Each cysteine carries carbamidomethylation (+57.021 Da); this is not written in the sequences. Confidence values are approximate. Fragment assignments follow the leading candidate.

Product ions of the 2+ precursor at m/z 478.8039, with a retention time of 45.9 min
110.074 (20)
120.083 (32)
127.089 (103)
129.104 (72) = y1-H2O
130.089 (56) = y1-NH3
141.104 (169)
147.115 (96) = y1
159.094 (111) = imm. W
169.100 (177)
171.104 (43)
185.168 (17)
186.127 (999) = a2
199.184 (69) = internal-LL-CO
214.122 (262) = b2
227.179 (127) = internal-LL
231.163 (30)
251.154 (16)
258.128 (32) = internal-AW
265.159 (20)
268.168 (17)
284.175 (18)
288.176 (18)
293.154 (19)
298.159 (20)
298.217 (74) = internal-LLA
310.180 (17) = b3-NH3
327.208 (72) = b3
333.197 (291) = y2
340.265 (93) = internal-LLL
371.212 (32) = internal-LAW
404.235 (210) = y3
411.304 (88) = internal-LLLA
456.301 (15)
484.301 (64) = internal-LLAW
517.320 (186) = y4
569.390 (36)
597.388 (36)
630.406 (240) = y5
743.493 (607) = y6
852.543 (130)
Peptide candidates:
#1 NVLLLAWK: almost certain, 99%
Molecular formula: C47H77N11O10
Mass error: +8.1 ppm
Backbone bonds with an ion: 6 of 7
Organism: Homo sapiens

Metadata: The material is from Homo sapiens. The method of fragmentation was HCD.